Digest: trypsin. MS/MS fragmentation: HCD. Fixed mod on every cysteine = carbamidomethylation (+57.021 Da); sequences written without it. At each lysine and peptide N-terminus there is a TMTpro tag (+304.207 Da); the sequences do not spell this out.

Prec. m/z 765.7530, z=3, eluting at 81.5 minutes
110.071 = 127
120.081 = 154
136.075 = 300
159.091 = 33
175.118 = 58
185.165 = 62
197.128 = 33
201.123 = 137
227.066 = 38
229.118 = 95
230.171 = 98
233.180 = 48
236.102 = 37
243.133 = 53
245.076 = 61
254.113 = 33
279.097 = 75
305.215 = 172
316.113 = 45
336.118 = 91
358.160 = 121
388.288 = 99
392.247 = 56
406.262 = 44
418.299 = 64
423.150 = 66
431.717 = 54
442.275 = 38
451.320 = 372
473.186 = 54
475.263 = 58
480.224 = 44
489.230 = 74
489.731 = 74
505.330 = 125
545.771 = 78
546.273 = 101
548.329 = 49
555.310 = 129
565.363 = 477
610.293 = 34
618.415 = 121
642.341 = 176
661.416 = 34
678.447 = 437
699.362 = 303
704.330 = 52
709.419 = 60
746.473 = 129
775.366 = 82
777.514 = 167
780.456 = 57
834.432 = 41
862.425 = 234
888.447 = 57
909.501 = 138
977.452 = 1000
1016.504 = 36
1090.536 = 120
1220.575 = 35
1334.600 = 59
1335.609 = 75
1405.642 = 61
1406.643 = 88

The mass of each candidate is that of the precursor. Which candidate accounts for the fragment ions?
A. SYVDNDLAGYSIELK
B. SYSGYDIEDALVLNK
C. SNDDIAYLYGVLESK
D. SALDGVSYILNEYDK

Answer: B
Ion types: b and y; matched: 3 for A, 13 for B, 3 for C and 2 for D.

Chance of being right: 0.99
Fragment assignments:
Imm-Y	136.075
int. DI-CO	201.123
int. ED-H2O	227.066
int. DI	229.118
int. IE	243.133
int. ED	245.076
int. YD	279.097
intact tag	305.215
int. EDA	316.113
int. GYD	336.118
int. DIE	358.160
b(1)	392.247
int. SGYD	423.150
y(1)	451.320
int. DIED	473.186
b(2)	555.310
y(2)	565.363
b(3)	642.341
y(3)-NH3	661.416
y(3)	678.447
b(4)	699.362
y(4)	777.514
a(5)	834.432
b(5)	862.425
b(6)	977.452
b(7)	1090.536
b(9)	1334.600
b(9) 13C	1335.609
b(10)	1405.642
b(10) 13C	1406.643